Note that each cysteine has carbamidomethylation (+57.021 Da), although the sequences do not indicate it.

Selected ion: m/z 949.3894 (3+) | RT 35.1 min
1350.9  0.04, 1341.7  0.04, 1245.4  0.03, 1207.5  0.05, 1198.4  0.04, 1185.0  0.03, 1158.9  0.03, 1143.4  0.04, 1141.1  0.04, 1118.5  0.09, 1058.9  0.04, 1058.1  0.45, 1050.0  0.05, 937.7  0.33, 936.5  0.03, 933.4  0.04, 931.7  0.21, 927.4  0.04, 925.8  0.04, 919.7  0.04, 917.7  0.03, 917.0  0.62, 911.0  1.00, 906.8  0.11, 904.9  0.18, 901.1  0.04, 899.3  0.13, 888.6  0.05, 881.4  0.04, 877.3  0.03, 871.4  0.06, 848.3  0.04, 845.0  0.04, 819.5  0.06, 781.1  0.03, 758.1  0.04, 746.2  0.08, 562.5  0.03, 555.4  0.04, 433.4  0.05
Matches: {"(+42.01)-SSSSSSS(+79.97)PKEETYEEDREFESQAK": "low, 55%", "(+42.01)-SSSSSS(+79.97)SPKEETYEEDREFESQAK": "very low, 10%"}
The doubt is over which residue is modified.
Measured neutral mass: 2845.146 Da
Labelled peaks, assuming the first: {"917.0": "parent-98^3", "1058.1": "y17^2", "906.8": "y23^3", "819.5": "y20^3", "1207.5": "b20^2", "433.4": "y4", "555.4": "y9^2", "1185.0": "y19^2", "562.5": "y5"}

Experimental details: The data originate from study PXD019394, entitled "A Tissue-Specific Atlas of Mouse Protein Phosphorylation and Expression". Species sampled: Mus musculus. Sample details: run type: fraction series; material: testis; extract: phosphopeptides, SCX-IMAC enrichment; fraction: 7. For digestion, trypsin was used. MS/MS on LTQ Orbitrap, fragmentation by CID. Fragment m/z values are accurate only to about 0.5.